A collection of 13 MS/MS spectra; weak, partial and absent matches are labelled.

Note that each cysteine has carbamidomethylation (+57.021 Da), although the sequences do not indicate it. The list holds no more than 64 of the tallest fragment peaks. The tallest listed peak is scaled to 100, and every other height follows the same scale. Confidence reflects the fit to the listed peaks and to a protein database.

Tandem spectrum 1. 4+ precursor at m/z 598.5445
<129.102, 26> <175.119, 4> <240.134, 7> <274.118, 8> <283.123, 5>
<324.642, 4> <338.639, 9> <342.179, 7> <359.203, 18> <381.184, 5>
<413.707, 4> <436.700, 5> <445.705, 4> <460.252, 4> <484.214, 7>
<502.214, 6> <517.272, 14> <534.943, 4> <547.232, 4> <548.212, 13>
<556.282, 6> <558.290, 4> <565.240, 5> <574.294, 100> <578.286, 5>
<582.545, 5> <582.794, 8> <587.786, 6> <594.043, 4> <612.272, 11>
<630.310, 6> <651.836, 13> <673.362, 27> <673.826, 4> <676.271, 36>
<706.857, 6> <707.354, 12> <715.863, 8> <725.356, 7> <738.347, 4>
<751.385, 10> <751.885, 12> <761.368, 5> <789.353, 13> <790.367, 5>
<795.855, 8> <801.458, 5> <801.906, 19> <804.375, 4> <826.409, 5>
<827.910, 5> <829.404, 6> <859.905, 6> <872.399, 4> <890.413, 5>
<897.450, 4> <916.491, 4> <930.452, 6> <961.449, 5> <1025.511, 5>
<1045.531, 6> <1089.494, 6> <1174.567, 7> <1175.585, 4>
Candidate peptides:
* ERM[Oxidation]DQITAQKEEDKVGGTPSR, near certain, 99%
Calculated mass: 2390.1496 Da; Explained intensity: 79%; Order taken from the database: E1-D4, P19-S20
Fragment matches:
175.119,y1
338.639,b5^2+
342.179,y3-17
359.203,y3
436.700,b7-18^2+
445.705,b7^2+
460.252,y4
484.214,b4-64
502.214,int KEED
517.272,y5
534.943,y15^3+
547.232,int RM[Oxidation]DQ
548.212,b4
556.282,y6-18
574.294,y6
582.545,p-64^4+
582.794,p-64^4+ 13C
587.786,y11^2+
594.043,p-18^4+
612.272,b5-64
651.836,y12^2+
673.362,y7
673.826,b11^2+
676.271,b5
706.857,y13-18^2+
707.354,y13-17^2+
715.863,y13^2+
725.356,b6-64
738.347,b12^2+
751.385,y14^2+
751.885,y14^2+ 13C
789.353,b6
795.855,b13^2+
801.458,y8
801.906,y15^2+
826.409,b7-64
859.905,b14^2+
872.399,b7-18
890.413,b7
916.491,y9
961.449,b8
1045.531,y10
1089.494,b9
1174.567,y11

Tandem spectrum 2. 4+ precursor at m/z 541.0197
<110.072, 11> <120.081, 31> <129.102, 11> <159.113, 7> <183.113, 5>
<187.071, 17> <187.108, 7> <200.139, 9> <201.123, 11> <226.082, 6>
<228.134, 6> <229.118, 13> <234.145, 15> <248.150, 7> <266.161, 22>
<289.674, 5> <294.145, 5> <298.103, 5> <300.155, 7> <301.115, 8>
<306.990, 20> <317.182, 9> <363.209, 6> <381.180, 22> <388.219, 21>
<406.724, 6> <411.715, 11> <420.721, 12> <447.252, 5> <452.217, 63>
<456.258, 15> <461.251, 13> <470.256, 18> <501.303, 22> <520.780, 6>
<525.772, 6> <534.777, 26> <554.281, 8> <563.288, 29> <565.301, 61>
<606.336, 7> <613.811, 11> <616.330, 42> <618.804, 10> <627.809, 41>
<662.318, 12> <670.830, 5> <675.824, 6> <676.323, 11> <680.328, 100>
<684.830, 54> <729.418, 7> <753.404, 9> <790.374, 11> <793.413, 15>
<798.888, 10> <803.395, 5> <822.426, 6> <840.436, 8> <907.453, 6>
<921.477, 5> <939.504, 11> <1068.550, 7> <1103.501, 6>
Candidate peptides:
* HKPGSVFSVEGENLDLAM[Oxidation]SK, near certain, 99%
Calculated mass: 2160.0521 Da; Explained intensity: 88%; Order taken from the database: H1-K2, P3-V6, S19-K20
Fragment matches:
110.072,immonium H
120.081,immonium F
129.102,y1-18
159.113,int SV-28
187.071,int EG
187.108,int SV
200.139,int NL-28
201.123,int VE-28
228.134,int NL
229.118,int VE
234.145,y2
248.150,b2-18
266.161,b2
300.155,int DLA
301.115,int GEN
317.182,y3-64
381.180,y3
388.219,y4-64
411.715,b8-18^2+
420.721,b8^2+
452.217,y4
461.251,b9-18^2+
470.256,b9^2+
501.303,y5-64
525.772,b10-18^2+
534.777,b10^2+
554.281,b11-18^2+
563.288,b11^2+
565.301,y5
606.336,b6
616.330,y6-64
618.804,b12-18^2+
627.809,b12^2+
662.318,y6-18
675.824,b13-18^2+
676.323,b13-17^2+
680.328,y6
684.830,b13^2+
729.418,y7-64
753.404,b7
790.374,b15-17^2+
793.413,y7
798.888,b15^2+
822.426,b8-18
840.436,b8
907.453,y8
939.504,b9
1068.550,b10

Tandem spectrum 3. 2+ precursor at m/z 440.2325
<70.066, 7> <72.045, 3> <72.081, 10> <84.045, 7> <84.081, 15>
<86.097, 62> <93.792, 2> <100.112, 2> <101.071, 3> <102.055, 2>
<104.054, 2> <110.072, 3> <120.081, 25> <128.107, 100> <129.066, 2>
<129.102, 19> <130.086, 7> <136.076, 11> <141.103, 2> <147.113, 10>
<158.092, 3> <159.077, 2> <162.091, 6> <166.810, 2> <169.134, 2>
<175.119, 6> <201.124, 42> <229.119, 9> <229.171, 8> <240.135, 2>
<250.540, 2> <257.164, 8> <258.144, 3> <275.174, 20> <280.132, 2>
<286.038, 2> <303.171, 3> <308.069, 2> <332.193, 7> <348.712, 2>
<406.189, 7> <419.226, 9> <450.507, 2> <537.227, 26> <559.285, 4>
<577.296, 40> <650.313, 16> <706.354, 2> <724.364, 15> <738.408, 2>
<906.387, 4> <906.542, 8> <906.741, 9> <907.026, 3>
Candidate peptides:
* [Acetyl]-LFGTSGQK, near certain, 99%
Calculated mass: 878.4498 Da; Explained intensity: 63%; Order taken from the database: G3-T4
Fragment matches:
84.045,immonium Q-17
84.081,immonium K-17
86.097,immonium L/I
101.071,immonium Q
120.081,immonium F
128.107,a1
129.102,y1-18
130.086,y1-17
147.113,y1
159.077,int GT
257.164,y2-18
258.144,y2-17
275.174,y2
303.171,b2
332.193,y3
419.226,y4
559.285,y6-18
577.296,y6
706.354,y7-18
724.364,y7

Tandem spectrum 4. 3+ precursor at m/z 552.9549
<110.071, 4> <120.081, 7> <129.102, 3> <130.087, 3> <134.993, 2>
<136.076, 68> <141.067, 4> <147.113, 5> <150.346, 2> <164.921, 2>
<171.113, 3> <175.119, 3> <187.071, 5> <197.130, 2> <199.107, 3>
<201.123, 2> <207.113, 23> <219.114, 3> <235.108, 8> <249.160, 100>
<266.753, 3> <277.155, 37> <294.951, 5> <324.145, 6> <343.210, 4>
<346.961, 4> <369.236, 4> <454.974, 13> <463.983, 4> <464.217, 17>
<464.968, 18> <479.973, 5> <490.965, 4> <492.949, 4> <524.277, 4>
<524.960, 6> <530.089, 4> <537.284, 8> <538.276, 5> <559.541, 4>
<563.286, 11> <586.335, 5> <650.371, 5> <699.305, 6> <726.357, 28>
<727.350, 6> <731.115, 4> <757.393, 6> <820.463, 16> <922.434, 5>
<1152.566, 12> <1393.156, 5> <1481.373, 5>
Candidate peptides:
* YILPTETIYVGEMK, very likely, 90%
Calculated mass: 1655.8480 Da; Explained intensity: 51%; Order taken from the database: Y1-I2, L3-Y9, G11-M13
Fragment matches:
129.102,y1-18
130.087,y1-17
136.076,immonium Y
147.113,y1
171.113,int PT-28
187.071,int GE
199.107,int PT
249.160,a2
277.155,b2
464.217,y4
563.286,y5
1152.566,y10-18

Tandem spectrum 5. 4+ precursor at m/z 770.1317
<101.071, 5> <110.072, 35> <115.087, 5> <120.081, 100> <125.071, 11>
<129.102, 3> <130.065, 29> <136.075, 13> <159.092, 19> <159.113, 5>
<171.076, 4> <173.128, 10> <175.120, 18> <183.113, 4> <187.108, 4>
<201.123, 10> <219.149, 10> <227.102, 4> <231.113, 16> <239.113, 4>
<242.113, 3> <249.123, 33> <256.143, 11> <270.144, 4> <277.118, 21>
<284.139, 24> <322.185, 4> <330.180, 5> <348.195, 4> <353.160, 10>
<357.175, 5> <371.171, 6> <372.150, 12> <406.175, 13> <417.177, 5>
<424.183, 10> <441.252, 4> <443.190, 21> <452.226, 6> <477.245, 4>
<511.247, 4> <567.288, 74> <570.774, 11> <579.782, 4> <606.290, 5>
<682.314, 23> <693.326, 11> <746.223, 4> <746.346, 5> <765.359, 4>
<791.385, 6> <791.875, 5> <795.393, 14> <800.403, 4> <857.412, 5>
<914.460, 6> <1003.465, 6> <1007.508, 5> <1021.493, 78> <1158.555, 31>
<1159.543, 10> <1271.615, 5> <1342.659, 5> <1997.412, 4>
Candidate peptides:
* EFFVTSAPWSVIDQQAIHPELN[Deamidated]GATYR, very likely, 90%
Calculated mass: 3076.4931 Da; Explained intensity: 81%; Order taken from the database: E1-F2, V4-I12, D13-Q15, P19-E20, G23-Y26
Fragment matches:
101.071,immonium Q
110.072,immonium H
120.081,immonium F
136.075,immonium Y
159.092,immonium W
159.113,int SV-28
173.128,int VT-28
175.120,y1
183.113,int VT-18
187.108,int SV
201.123,int VT
227.102,int PE
249.123,a2
256.143,int PW-28
277.118,b2
284.139,int PW
322.185,int AIH
353.160,int PWS-18
357.175,int IDQ
371.171,int PWS
372.150,int DQQ
406.175,b3-18
424.183,b3
443.190,int DQQA
477.245,int IHPE
511.247,y9^2+
567.288,y5
570.774,y10-18^2+
579.782,y10^2+
606.290,b5-18
682.314,y6
693.326,b6-18
791.385,y14-17^2+
795.393,y7
857.412,y15^2+
1003.465,y9-18
1021.493,y9
1158.555,y10
1271.615,y11
1342.659,y12

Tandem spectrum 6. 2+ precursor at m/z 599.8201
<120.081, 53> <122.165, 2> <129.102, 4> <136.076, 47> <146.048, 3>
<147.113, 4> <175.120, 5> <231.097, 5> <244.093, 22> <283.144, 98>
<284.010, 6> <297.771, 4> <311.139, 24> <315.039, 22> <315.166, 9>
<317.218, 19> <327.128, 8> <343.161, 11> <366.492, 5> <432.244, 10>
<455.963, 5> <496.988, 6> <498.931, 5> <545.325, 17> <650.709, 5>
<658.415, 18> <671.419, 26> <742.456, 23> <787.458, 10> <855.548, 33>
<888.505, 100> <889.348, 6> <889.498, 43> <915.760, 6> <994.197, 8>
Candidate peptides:
* FYTEILN[Deamidated]GLK, near certain, 99%
Calculated mass: 1197.6281 Da; Explained intensity: 61%; Order taken from the database: F1-Y2, G8-L9
Fragment matches:
120.081,immonium F
129.102,y1-18
136.076,immonium Y
147.113,y1
231.097,int TE
283.144,a2
311.139,b2
317.218,y3
432.244,y4
545.325,y5
658.415,y6
787.458,y7
888.505,y8

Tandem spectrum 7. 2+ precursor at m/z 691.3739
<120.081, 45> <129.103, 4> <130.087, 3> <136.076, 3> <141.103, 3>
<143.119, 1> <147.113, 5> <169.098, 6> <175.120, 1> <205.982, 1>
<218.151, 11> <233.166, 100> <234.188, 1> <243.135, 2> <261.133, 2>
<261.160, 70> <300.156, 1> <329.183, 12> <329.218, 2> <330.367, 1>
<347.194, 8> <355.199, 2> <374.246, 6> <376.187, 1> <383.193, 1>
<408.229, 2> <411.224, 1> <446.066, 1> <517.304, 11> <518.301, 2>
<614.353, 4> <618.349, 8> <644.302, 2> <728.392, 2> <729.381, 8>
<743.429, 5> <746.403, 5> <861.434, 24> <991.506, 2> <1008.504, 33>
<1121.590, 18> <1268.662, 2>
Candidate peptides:
* IFIFN[Deamidated]QTGIEAK, near certain, 99%
Calculated mass: 1380.7289 Da; Explained intensity: 90%; Order taken from the database: G8-I9
Fragment matches:
120.081,immonium F
129.103,y1-18
130.087,y1-17
147.113,y1
218.151,y2
233.166,a2
243.135,int IE
261.160,b2
300.156,int GIE
329.183,y3-18
347.194,y3
374.246,b3
376.187,int IFN[Deamidated]
408.229,int FIF
517.304,y5
618.349,y6
728.392,y7-18
729.381,y7-17
746.403,y7
861.434,y8
1008.504,y9
1121.590,y10
1268.662,y11

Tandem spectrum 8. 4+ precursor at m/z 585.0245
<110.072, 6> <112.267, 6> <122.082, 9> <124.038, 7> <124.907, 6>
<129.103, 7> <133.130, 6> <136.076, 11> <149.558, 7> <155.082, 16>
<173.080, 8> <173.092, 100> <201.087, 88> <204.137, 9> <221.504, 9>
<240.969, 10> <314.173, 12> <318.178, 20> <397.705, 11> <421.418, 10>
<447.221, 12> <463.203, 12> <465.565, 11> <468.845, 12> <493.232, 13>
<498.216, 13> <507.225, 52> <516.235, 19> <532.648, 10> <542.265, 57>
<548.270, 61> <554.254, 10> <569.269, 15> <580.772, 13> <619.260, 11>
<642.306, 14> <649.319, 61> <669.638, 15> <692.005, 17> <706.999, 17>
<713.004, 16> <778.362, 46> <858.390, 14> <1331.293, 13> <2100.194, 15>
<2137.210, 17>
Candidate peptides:
* AELYQHLKEENGM[Oxidation]ETTENGK, very likely, 90%
Calculated mass: 2336.0591 Da; Explained intensity: 53%; Order taken from the database: A1-E2, Y4-G12, G19-K20
Fragment matches:
110.072,immonium H
129.103,y1-18
136.076,immonium Y
173.092,a2
201.087,b2
204.137,y2
314.173,b3
318.178,y3
447.221,y4
463.203,y8^2+
548.270,y5
580.772,p-17^4+
649.319,y6
713.004,y18^3+
778.362,y7
858.390,y15-17^2+

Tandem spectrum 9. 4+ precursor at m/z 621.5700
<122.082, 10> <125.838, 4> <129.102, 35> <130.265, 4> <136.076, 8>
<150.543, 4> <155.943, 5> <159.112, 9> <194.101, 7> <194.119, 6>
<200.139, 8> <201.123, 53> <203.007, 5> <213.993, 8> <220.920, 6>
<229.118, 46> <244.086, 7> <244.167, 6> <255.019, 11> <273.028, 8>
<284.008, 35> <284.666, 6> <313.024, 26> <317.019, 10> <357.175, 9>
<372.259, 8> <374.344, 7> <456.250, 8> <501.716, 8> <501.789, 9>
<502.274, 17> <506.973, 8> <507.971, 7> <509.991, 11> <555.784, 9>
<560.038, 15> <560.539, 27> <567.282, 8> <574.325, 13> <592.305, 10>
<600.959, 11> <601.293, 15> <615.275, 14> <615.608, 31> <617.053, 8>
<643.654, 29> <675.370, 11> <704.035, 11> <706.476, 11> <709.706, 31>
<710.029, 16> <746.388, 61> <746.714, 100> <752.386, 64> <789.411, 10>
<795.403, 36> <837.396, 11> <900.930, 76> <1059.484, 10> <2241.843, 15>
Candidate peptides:
* VEQVVKPPQN[Deamidated]KTESENTSDKPK, likely, 65%
* VEQVVKPPQ[Deamidated]NKTESENTSDKPK, long shot, 30%
The peaks do not settle the modification site.
Fragment matches (first sequence):
129.102,y1-18
201.123,a2
229.118,b2
244.167,y2
357.175,b3
372.259,y3
456.250,b4
574.325,y5
600.959,y16^3+
601.293,y16^3+ 13C
643.654,y17^3+
675.370,y6
709.706,y19^3+
752.386,y20^3+
789.411,y7
795.403,y21^3+
900.930,y16^2+

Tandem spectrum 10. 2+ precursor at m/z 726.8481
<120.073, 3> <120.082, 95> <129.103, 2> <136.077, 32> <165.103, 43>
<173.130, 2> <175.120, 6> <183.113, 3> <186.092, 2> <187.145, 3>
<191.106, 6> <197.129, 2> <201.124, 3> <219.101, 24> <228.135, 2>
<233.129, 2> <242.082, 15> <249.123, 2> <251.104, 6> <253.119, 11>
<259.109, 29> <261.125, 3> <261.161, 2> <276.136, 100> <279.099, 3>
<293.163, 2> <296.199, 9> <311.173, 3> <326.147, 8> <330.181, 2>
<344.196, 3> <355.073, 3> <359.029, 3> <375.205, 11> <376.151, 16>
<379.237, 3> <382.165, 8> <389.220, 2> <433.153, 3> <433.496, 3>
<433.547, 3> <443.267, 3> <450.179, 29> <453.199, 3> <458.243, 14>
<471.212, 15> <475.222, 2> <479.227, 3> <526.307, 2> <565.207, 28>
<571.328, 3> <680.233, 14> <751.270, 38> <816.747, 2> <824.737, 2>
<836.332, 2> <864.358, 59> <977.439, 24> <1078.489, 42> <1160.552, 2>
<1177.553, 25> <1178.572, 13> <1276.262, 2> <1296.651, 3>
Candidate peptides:
* FQVTIIADDN[Deamidated]CR, near certain, 99%
Calculated mass: 1451.6715 Da; Explained intensity: 65%; Order taken from the database: F1-Q2, N10-C11
Fragment matches:
120.082,immonium F
173.130,int VT-28
175.120,y1
183.113,int VT-18
201.124,int VT
228.135,int QV
259.109,b2-17
276.136,b2
375.205,b3
433.153,y3-17
450.179,y3
458.243,b4-18
565.207,y4
571.328,b5-18
680.233,y5
751.270,y6
864.358,y7
977.439,y8
1078.489,y9
1177.553,y10

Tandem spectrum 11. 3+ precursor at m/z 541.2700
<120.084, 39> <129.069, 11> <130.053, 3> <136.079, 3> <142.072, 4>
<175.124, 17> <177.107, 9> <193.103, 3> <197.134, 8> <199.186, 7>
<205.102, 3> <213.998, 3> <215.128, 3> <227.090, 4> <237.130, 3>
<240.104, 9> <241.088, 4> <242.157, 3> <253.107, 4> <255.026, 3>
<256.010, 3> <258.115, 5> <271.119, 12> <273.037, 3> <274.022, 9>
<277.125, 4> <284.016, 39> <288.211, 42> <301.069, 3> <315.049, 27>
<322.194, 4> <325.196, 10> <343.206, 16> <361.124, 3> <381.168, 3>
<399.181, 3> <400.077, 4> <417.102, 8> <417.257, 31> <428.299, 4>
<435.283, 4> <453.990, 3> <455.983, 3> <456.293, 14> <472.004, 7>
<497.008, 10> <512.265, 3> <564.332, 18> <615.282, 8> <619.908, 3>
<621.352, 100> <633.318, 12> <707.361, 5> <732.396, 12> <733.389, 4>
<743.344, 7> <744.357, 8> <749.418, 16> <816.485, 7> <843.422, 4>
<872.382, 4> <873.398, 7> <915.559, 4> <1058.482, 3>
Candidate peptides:
* LTQICQEQGFEIR, very likely, 85%
* something unlisted, long shot, 15%
Calculated mass: 1620.7930 Da; Explained intensity: 3%; Order taken from the database: L1-Q6, Q8-G9, F10-R13
Fragment matches:
744.357,b6
873.398,b7
1058.482,b9

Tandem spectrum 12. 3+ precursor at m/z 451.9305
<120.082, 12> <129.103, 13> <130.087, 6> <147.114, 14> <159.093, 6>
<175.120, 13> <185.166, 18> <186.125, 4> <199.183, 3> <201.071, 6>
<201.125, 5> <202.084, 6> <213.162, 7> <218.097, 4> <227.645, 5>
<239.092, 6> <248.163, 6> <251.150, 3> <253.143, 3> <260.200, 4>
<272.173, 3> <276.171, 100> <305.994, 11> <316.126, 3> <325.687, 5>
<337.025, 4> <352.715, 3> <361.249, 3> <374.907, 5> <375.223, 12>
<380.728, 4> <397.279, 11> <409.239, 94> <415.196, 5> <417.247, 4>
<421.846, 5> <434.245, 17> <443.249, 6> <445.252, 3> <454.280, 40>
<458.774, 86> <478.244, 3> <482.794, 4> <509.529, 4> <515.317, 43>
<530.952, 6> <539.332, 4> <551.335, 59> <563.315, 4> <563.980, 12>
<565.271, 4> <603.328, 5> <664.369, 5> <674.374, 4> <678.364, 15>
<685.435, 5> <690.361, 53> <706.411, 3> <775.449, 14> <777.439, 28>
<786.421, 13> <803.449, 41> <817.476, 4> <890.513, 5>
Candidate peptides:
* [Acetyl]-PANLLISASGQLK, long shot, 30%
* something unlisted, likely, 70%
Fragment matches:
129.103,y1-18
130.087,y1-17
147.114,y1
260.200,y2
458.774,y9^2+
515.317,y10^2+
786.421,y8-17
803.449,y8

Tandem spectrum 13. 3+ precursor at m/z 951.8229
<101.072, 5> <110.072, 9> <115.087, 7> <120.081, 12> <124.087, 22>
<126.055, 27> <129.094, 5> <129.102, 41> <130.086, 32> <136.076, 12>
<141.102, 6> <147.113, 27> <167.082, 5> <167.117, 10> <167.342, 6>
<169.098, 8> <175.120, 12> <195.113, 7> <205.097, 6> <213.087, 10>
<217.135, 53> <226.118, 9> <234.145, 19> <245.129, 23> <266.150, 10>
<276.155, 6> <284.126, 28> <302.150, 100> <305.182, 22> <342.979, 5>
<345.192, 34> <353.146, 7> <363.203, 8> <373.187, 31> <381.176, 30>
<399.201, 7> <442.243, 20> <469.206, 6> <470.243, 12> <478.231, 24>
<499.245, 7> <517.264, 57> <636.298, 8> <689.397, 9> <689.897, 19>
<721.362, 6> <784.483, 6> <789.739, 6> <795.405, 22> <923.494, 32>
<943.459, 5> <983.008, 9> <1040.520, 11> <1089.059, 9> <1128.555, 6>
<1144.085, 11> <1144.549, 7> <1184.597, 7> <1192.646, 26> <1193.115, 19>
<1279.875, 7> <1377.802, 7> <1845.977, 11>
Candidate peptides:
* PFGAPPPADSAPQQN[Deamidated]GQPLRPLVPDASK, likely, 75%
* PFGAPPPADSAPQ[Deamidated]QNGQPLRPLVPDASK, long shot, 10%
* PFGAPPPADSAPQQ[Deamidated]NGQPLRPLVPDASK, long shot, 5%
The peaks do not settle the modification site.
Fragment matches (first sequence):
101.072,immonium Q
120.081,immonium F
129.102,y1-18
130.086,y1-17
141.102,int AP-28
147.113,y1
167.117,int PP-28
169.098,int AP
195.113,int PP
205.097,int FG
213.087,int PD
217.135,a2
226.118,int PQ
234.145,y2
245.129,b2
266.150,int APP
284.126,int PAD
302.150,b3
305.182,y3
345.192,a4
363.203,int APPP
373.187,b4
381.176,int PPAD
442.243,a5
469.206,int PQQN[Deamidated]
470.243,b5
478.231,int PPPAD
499.245,y5-18
517.264,y5
689.397,y13^2+
923.494,y17^2+
1144.085,y22^2+
1377.802,y13
1845.977,y17

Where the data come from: The sample under study is from Homo sapiens. Protein cleavage by trypsin. Fragmentation was done with HCD.